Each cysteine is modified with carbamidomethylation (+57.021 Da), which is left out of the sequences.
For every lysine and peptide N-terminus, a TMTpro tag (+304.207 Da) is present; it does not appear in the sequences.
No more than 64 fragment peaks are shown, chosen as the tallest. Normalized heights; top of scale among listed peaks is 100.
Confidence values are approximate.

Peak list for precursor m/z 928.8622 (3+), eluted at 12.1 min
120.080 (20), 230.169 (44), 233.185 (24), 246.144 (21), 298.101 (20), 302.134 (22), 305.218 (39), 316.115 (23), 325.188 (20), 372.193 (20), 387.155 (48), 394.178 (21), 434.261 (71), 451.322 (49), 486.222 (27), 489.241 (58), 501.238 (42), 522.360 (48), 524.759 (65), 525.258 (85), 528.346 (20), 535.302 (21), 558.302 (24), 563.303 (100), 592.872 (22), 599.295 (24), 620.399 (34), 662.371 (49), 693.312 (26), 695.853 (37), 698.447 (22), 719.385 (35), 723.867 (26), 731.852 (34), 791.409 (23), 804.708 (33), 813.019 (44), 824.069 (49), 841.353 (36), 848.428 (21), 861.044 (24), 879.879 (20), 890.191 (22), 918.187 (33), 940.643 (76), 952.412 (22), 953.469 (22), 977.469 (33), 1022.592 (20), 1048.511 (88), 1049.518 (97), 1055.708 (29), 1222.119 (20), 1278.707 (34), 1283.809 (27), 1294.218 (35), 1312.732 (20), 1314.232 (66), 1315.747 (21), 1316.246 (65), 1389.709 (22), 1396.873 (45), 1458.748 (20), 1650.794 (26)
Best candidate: EEVGEEAIVELVENGKK
Match confidence: almost certain, 99%
Mods: only the fixed ones
Mass error: -3.2 ppm
Bond coverage: 10 of 16
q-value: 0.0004
Neutral mass: 2783.565 Da
Assignments:
  451.322 y1
  940.643 y3
  698.447 y7^2
  434.261 b1
  563.303 b2
  662.371 b3
  719.385 b4
  848.428 b5
  977.469 b6
  1048.511 b7
  1389.709 b10
  535.302 a2
  316.115 GEE internal
  305.218 whole tag
  1049.518 b7 isotope

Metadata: Species: Homo sapiens. Sample details: run type: fraction series; material: spinal cord tissue; extract: high-pH reversed-phase peptide fraction; fraction: 62. The proteins underwent trypsin digestion. Acquisition details: instrument Orbitrap Astral, fragmentation HCD.